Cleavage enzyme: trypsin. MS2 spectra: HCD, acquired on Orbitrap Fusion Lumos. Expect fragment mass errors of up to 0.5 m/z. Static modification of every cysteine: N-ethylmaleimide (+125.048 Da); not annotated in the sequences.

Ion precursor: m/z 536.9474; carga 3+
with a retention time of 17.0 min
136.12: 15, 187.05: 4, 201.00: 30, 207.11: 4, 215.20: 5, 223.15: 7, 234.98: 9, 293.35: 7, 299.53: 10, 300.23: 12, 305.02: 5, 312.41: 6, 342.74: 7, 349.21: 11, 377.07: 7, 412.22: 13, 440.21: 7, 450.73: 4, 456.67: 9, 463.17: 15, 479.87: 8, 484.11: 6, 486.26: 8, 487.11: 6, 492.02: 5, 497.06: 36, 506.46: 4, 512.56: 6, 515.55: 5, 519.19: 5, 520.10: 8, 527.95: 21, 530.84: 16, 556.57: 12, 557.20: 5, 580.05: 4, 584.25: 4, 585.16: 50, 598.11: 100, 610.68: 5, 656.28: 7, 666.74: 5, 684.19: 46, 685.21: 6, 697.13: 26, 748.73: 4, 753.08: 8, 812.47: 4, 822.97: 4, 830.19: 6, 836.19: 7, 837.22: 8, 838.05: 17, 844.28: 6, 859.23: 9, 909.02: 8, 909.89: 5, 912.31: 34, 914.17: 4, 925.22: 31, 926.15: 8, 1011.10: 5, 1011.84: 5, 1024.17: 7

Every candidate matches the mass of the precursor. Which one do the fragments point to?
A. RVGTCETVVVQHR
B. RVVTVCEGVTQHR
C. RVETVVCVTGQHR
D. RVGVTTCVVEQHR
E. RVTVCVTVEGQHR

C
Number of matched b and y ions: 7 for A, 8 for B, 21 for C, 5 for D and 11 for E.

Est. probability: 0.99
Interpreted peaks:
440.21: y3+
497.06: y4+
598.11: y5+
299.53: y5++
697.13: y6+
349.21: y6++
925.22: y7+
463.17: y7++
512.56: y8++
684.19: b6+
912.31: b7+
456.67: b7++
556.57: b9++
585.16: b5+ or b10++
530.84: parent-H2O+++
685.21: b6+ isotope
926.15: y7+ isotope